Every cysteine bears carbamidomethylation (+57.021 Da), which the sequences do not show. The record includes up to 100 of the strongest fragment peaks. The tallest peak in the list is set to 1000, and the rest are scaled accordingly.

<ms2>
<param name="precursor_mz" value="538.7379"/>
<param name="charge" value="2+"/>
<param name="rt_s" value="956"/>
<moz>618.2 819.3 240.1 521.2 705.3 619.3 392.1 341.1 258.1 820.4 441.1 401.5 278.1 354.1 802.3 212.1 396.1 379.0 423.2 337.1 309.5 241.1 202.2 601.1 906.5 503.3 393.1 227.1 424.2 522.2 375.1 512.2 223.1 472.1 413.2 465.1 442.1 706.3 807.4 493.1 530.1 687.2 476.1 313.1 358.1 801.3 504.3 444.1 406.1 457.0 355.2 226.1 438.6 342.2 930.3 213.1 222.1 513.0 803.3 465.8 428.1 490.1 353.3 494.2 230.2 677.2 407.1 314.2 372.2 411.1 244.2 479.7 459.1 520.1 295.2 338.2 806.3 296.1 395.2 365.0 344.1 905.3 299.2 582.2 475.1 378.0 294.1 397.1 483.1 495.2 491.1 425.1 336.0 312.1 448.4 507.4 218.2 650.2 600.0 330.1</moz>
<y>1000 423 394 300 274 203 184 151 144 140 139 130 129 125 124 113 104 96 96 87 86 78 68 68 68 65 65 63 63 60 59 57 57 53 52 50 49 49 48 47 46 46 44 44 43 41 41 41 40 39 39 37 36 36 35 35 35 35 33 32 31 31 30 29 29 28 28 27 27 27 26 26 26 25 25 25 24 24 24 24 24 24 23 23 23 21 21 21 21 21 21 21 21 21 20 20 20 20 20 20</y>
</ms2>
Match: EQNSPENMK
Posterior probability: 0.99
PTMs: none
Molecular formula: C42H69N13O18S
Theoretical neutral mass: 1075.4604 Da
Precursor mass error: +0.8 ppm
Matched intensity: 56%
Protein: Spermidine/spermine N(1)-acetyltransferase (paiA, P21340)
Protein positions: 30-38
Protein's organism: Bacillus subtilis
Neutral mass: 1075.461 Da
Order not shown by the fragments: E1-Q2, M8-K9
Fragment annotation: 278.1 is y2, 392.1 is y3, 521.2 is y4, 618.2 is y5, 309.5 is y5^2, 705.3 is y6, 819.3 is y7, 258.1 is b2, 372.2 is b3, 459.1 is b4, 375.1 is y3-17, 687.2 is y6-18, 801.3 is y7-18, 802.3 is y7-17, 240.1 is b2-18, 354.1 is b3-18, 441.1 is b4-18, 230.2 is a2, 393.1 is y3 13C, 522.2 is y4 13C, 619.3 is y5 13C, 706.3 is y6 13C, 803.3 is y7-17 13C, 820.4 is y7 13C

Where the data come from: Taxonomy: Bacillus subtilis subsp. subtilis NCIB 3610 = ATCC 6051 = DSM 10. The proteins had been digested by trypsin. Fragmentation: HCD. Low-resolution MS/MS; allow 0.5 m/z on fragment masses.